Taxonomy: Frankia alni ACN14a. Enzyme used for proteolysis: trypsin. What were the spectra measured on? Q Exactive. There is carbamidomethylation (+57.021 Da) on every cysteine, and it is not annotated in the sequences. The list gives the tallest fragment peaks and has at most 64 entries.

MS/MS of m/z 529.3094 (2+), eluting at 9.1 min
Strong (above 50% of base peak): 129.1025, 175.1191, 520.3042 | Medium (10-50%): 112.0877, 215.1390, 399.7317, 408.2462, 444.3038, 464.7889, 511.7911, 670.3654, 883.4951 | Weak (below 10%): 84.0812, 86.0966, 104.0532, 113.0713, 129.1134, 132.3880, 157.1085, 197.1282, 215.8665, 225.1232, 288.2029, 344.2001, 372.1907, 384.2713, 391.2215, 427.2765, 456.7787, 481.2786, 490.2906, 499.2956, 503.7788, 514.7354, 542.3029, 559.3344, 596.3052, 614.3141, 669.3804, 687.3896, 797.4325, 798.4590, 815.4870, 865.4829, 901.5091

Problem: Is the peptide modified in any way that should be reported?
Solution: None.

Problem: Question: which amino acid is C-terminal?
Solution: The residue is arginine (R).

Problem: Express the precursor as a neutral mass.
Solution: Multiplying (m/z − 1.00728) by 2 gives a neutral mass of 1056.604 Da.

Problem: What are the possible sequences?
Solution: EIKQDIRR
Reliability: very high

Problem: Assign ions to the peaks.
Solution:
| m/z | ion |
|---|---|
| 84.0812 | K-NH3 immonium |
| 86.0966 | L/I immonium |
| 112.0877 | R-NH3 immonium |
| 129.1134 | R immonium |
| 157.1085 | y1-H2O+ |
| 175.1191 | y1+ |
| 215.1390 | a2+ |
| 225.1232 | b2-H2O+ |
| 344.2001 | y5++ |
| 372.1907 | int. KQD |
| 399.7317 | y6-NH3++ |
| 408.2462 | y6++ |
| 427.2765 | y3-NH3+ |
| 444.3038 | y3+ |
| 464.7889 | y7++ |
| 481.2786 | b4-H2O+ |
| 520.3042 | prec-H2O++ |
| 542.3029 | y4-NH3+ |
| 559.3344 | y4+ |
| 596.3052 | b5-H2O+ |
| 614.3141 | b5+ |
| 669.3804 | y5-H2O+ |
| 670.3654 | y5-NH3+ |
| 687.3896 | y5+ |
| 798.4590 | y6-NH3+ |
| 815.4870 | y6+ |
| 865.4829 | b7-H2O+ |
| 883.4951 | b7+ |

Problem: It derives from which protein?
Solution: Small ribosomal subunit protein uS13 (rpsM, Q0RRP6), residues 73 to 80.